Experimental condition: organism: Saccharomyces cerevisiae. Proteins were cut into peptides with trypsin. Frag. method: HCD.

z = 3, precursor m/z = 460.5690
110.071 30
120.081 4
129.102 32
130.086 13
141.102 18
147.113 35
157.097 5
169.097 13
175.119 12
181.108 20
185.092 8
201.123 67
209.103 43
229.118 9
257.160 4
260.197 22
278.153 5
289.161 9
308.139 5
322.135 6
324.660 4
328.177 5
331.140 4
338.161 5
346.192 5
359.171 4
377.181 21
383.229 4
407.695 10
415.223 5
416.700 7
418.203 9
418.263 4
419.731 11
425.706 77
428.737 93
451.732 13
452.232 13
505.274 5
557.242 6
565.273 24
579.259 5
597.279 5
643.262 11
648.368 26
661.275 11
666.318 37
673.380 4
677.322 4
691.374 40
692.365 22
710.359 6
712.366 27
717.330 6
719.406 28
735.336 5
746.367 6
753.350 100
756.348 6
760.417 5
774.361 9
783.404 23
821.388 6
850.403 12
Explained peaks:
mz,ion
175.12,y1+
201.12,b2+
324.66,y5-H2O++
377.18,y6++
416.70,y7-H2O++
425.71,y7++
666.32,y5+
735.34,y6-H2O+
753.35,y6+
850.40,y7+
Hits:
* TVKSNPSYQAER [very likely]
Mods: none
Monoisotopic mass: 1378.6841 Da
Mass error: +0.8 ppm
Explained intensity: 31%
Backbone bonds with an ion: 5 of 11
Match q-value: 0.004